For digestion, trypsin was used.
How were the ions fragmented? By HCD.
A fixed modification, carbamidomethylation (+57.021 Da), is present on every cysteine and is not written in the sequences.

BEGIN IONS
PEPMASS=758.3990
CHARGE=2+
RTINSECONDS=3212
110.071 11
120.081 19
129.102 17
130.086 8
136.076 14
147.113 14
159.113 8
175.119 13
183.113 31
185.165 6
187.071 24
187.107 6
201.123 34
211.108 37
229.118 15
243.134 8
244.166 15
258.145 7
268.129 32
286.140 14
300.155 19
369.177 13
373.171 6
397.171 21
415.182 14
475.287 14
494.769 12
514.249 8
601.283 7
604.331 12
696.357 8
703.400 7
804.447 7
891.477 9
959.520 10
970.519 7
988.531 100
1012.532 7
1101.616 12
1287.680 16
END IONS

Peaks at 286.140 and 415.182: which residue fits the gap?
Spacing 129.042 -> glutamate (E), residue mass 129.043.

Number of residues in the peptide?
It contains 14 residues.

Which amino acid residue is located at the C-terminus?
K, that is, lysine.

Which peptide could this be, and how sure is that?
(ac)-SVGELPSTVESLQK (very strong, 99%)

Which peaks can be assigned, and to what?
129.102 (y(1)-H2O), 130.086 (y(1)-NH3), 147.113 (y(1)), 187.071 (int(GE)), 201.123 (a(2)), 211.108 (b(2)-H2O), 229.118 (b(2)), 243.134 (int(EL)), 258.145 (a(3)), 268.129 (b(3)-H2O), 286.140 (b(3)), 300.155 (int(GEL)), 397.171 (b(4)-H2O), 415.182 (b(4)), 475.287 (y(4)), 494.769 (y(9)^2), 514.249 (int(PSTVE)), 601.283 (int(PSTVES)), 604.331 (y(5)), 703.400 (y(6)), 804.447 (y(7)), 891.477 (y(8)), 970.519 (y(9)-H2O), 988.531 (y(9)), 1101.616 (y(10)), 1287.680 (y(12))

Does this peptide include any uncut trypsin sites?
None were missed.